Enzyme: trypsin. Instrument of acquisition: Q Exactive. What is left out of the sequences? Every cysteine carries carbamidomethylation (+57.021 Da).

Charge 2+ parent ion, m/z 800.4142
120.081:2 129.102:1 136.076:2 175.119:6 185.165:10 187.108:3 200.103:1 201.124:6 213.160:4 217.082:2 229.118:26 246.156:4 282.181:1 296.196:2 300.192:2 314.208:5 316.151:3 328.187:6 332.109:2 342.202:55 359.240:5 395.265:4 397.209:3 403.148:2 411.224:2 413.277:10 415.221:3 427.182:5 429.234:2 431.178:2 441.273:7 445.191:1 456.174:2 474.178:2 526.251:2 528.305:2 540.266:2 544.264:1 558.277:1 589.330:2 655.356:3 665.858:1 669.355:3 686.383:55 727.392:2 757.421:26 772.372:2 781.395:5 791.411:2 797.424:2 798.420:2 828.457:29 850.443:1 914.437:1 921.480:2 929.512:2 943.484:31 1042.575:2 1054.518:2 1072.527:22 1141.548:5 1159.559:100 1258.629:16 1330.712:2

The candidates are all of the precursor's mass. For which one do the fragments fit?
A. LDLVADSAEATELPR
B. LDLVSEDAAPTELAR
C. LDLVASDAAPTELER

Option B. Matched b and y ions by option: 8 for A, 16 for B and 6 for C.

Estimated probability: 99%
Fragment ions: y11 1159.559 | b3 342.202 | y6 686.383 | y9 943.484 | y8 828.457 | y7 757.421 | b2 229.118 | y10 1072.527 | y12 1258.629 | a4 413.277 | internal LV-CO 185.165 | b4 441.273 | y1 175.119 | internal DLV 328.187 | a2 201.124 | y11-H2O 1141.548 | a3 314.208 | y3 359.240 | internal LV 213.160 | y2 246.156 | internal DLVS 415.221 | internal VSE 316.151 | y6-NH3 669.355 | internal VS 187.108 | internal SED 332.109 | internal SEDA 403.148 | internal SE 217.082 | internal LVSE 429.234 | internal LVS 300.192 | y10-H2O 1054.518 | b5 528.305 | b7 772.372 | y5 589.330 | parent-H2O 2+ 791.411 | internal VSED 431.178 | internal LVS-H2O 282.181